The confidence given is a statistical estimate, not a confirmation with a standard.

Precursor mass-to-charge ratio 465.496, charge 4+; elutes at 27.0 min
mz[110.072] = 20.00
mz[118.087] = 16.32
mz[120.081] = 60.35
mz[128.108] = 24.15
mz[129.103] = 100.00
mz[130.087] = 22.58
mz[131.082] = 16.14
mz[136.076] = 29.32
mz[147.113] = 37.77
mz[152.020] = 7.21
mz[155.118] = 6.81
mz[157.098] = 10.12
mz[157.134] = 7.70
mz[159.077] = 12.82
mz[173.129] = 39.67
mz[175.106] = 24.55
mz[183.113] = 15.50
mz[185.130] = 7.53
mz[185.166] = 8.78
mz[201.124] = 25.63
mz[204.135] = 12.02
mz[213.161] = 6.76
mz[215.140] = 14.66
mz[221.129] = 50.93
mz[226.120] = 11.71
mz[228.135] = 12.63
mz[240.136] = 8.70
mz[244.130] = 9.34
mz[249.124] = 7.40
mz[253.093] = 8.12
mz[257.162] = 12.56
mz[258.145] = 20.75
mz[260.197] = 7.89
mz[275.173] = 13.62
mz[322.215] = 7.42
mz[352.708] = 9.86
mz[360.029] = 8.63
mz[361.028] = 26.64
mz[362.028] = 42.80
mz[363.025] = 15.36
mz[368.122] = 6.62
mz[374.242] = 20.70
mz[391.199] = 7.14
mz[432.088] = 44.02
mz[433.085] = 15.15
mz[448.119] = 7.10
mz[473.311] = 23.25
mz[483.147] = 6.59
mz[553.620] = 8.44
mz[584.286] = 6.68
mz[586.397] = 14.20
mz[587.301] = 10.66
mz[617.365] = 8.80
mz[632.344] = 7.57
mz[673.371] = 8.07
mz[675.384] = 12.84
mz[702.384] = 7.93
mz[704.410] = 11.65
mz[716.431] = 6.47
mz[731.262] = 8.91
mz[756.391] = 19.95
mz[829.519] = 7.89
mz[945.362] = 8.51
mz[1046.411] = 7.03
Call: VTFDDHDTVDKIVVQK - very high
Formula: C82H131N21O28
Theoretical neutral mass: 1857.9472 Da
Cleavages seen: 9 of 15
Source protein: Heterogeneous nuclear ribonucleoprotein A3 (HNRNPA3, P51991)
Location: 172-187
Taxon: Homo sapiens
Neutral mass: 1857.955 Da
Residues the ladder does not order: D4-V9, D10-K11
Fragment assignments: {"110.07": "immonium H", "120.08": "immonium F", "129.10": "y1-H2O", "130.09": "y1-NH3", "147.11": "y1", "173.13": "a2", "183.11": "b2-H2O", "201.12": "b2", "257.16": "y2-H2O", "258.15": "y2-NH3", "275.17": "y2", "368.12": "int(DDH)", "374.24": "y3", "473.31": "y4", "483.15": "int(DDHD)", "553.62": "y14^3", "586.40": "y5", "587.30": "y15^3", "756.39": "y13^2", "829.52": "y7"}

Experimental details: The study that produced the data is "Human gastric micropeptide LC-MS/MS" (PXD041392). Organism: Homo sapiens. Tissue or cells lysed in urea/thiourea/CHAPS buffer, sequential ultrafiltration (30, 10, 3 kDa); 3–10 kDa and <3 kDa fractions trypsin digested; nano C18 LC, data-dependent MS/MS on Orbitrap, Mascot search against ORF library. Digestion: trypsin. Run on Orbitrap Fusion Lumos, fragmented with HCD.